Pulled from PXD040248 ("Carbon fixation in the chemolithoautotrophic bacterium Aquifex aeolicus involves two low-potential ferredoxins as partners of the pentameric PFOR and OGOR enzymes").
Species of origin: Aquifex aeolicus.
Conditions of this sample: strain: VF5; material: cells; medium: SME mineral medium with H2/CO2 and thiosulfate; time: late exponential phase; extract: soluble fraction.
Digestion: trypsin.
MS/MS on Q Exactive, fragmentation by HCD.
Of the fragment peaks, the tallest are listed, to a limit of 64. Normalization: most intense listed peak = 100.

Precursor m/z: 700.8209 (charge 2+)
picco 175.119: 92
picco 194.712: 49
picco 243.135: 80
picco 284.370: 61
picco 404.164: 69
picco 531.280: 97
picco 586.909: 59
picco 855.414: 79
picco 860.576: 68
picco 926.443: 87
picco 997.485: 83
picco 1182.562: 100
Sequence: AM[+15.9949]NAAANYAFANR 90%
Molecular formula: C59H89N19O19S | Protein: tRNA-splicing ligase RtcB (rtcB, A0A9D0YPN3) | Residues: 720-732 | Taxon: Aquifex aeolicus
Peak identities: 175.119 is y1+, 404.164 is b4+, 855.414 is y7+, 926.443 is y8+, 997.485 is y9+, 1182.562 is y11+